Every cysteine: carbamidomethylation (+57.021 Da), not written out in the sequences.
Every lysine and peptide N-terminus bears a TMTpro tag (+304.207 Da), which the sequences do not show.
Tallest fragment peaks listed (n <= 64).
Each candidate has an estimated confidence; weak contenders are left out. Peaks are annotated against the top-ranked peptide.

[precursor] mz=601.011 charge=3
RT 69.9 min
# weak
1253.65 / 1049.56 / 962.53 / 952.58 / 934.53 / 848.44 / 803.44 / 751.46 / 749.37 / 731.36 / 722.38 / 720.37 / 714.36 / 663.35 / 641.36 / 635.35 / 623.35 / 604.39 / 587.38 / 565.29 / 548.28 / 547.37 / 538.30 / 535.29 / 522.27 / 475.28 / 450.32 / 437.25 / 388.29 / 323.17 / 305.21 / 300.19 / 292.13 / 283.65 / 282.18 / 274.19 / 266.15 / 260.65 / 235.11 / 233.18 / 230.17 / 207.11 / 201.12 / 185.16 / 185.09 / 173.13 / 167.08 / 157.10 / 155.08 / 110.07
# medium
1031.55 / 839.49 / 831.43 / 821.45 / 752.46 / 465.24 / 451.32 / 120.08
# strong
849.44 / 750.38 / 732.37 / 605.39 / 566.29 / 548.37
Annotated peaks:
imm(F)	120.08
internal GP	155.08
internal PS-28	157.10
internal PS-18	167.08
internal IS-28	173.13
internal PS	185.09
internal IS	201.12
internal SF-28	207.11
internal SF	235.11
internal SVI-18	282.18
internal SFG	292.13
internal SVI	300.19
cleaved tag	305.21
a1	437.25
y1	451.32
b1	465.24
a2	538.30
b2-18	548.28
y2	548.37
b2	566.29
y3-18	587.38
y3	605.39
a3	635.35
b3	663.35
a4	722.38
b4-18	732.37
b4	750.38
y4	752.46
a5	821.45
b5-18	831.43
y5	839.49
b5	849.44
a6	934.53
y6	952.58
b6	962.53
b7-18	1031.55
b7	1049.56
b9	1253.65
Possible identities:
#1 CTPSVISFGPK, 99%
Theoretical neutral mass: 1800.0101 Da
Bond coverage: 10 of 10
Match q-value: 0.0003
From protein: Heat shock protein 105 kDa (Hsph1, Q66HA8)
Precursor neutral mass: 1800.011 Da

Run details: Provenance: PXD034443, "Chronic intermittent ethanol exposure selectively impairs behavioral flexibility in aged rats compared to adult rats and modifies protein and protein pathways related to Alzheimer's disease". Origin (species): Rattus norvegicus. Experimental condition: material: hippocampus; time: young adult (8 weeks old at start); tmt mix: ethanol gavage and water gavage rats; fraction: 15. The peptides come from proteins digested with trypsin. Note that the instrument was Q Exactive HF.